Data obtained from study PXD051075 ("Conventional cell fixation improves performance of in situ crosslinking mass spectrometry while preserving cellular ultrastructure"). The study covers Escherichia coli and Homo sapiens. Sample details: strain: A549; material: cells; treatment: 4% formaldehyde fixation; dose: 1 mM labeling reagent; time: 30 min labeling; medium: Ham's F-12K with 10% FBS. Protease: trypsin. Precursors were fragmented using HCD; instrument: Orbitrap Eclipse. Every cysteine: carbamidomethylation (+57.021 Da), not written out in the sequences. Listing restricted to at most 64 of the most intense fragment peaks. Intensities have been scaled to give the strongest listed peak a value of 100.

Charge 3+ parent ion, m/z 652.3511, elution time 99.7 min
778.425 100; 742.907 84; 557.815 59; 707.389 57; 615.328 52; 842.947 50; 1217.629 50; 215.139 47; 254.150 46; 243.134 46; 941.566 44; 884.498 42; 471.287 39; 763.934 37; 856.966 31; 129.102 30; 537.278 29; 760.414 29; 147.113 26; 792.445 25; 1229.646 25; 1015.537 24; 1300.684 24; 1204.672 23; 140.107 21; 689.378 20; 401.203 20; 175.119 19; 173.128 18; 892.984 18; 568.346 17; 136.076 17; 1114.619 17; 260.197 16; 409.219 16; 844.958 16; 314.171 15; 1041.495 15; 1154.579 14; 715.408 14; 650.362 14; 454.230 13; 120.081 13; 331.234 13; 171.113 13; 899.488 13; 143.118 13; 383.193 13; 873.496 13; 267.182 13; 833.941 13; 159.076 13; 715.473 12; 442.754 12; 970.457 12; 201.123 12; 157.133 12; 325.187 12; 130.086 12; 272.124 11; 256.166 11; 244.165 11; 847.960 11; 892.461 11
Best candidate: unknown